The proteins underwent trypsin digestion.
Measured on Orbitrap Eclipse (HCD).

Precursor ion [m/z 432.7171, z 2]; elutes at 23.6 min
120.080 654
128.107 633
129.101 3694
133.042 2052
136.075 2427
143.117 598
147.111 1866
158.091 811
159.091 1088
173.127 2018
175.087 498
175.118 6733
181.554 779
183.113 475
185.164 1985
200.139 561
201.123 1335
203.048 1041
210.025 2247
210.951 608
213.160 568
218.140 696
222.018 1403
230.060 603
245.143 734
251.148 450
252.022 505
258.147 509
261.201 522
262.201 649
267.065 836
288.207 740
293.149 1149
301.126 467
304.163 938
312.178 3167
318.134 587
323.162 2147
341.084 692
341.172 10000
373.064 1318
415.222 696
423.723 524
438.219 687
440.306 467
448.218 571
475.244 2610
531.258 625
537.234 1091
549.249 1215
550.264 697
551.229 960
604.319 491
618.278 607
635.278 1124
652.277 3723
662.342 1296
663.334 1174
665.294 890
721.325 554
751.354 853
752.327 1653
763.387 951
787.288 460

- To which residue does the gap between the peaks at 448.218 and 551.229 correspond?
  The distance between the peaks is 103.011, which fits the residue mass of cysteine (C), 103.009.

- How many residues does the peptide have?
  Residues: 8.

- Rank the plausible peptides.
    IVTCGTDR (secure, 98%)

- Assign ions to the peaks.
  175.118 (y1+), 652.277 (y6+), 185.164 (a2+), 551.229 (y5+), 751.354 (y7+), 158.091 (y1-NH3+), 318.134 (y6-NH3++), 448.218 (y4+), 213.160 (b2+)

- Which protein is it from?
  Actin-related protein 2/3 complex subunit 1B (ARPC1B, O15143), residues 67 to 74.

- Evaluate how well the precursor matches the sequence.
  Calculated m/z 432.7158 implies an error of +2.9 ppm.